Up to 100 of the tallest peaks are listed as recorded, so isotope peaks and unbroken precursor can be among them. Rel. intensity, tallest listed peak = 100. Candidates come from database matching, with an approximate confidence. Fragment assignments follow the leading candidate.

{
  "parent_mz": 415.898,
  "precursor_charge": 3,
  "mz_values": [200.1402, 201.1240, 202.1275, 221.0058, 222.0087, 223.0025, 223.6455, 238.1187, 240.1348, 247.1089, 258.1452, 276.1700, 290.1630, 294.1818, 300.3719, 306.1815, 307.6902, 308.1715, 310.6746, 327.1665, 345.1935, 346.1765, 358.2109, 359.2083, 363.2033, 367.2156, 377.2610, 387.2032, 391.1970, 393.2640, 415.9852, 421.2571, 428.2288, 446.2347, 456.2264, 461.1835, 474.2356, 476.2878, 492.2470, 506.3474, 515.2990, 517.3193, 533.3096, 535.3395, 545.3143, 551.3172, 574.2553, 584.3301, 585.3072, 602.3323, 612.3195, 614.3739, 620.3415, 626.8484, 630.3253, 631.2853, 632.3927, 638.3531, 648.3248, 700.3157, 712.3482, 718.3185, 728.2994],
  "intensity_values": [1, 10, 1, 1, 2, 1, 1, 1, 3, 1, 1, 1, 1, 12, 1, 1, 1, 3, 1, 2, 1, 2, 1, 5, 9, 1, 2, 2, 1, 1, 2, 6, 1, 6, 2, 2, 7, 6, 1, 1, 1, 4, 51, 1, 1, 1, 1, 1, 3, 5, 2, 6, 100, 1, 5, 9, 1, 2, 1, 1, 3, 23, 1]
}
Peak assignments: 377.2610 -> y3 +PVR[Label:13C(6)]; 712.3482 -> y6 +PAS[Phospho]; 308.1715 -> b3 +HGL; 421.2571 -> b4 +L; 223.6455 -> y4-H3PO4++; 517.3193 -> y5-H3PO4; 614.3739 -> y6-H3PO4; 307.6902 -> y6-H3PO4++; 290.1630 -> b3-H2O; 393.2640 -> a4
ID: HGLLLPAS[Phospho]PVR[Label:13C(6)]
Reliability: 0.65
Could also be: none
Precursor neutral mass: 1244.672 Da

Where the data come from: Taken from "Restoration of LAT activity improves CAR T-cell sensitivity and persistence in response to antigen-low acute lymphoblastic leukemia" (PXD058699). Taxon: Homo sapiens. Digestion was done with trypsin. Instrument for these spectra: Q Exactive HF-X. Peaks come from MaxQuant's processed lists, in which most multiply charged fragments are given as 1+.